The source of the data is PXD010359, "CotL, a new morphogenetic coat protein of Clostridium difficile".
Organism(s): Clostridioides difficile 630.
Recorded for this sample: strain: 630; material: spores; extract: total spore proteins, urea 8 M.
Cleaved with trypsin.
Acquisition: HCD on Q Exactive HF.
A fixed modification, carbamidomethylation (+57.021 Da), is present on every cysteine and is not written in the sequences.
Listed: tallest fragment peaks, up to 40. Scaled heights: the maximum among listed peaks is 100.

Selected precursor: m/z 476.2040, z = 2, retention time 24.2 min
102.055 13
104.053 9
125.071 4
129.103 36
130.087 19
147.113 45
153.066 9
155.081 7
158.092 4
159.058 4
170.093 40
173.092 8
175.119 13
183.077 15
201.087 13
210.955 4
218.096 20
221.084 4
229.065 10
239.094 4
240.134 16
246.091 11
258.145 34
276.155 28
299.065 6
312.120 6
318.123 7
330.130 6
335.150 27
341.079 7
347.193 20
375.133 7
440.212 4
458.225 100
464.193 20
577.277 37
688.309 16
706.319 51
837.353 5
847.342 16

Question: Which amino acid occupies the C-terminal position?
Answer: Arginine, R.

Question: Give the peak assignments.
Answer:
175.119 → y1+
335.150 → y2+
464.193 → y3+
577.277 → y4+
706.319 → y5+
837.353 → y6+
246.091 → b2+
375.133 → b3+
158.092 → y1-NH3+
318.123 → y2-NH3+
688.309 → y5-H2O+
229.065 → b2-NH3+
218.096 → a2+
102.055 → Imm-E
104.053 → Imm-M

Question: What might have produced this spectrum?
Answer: NMEIECR
Confidence in the match: 0.99

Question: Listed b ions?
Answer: b2 and b3.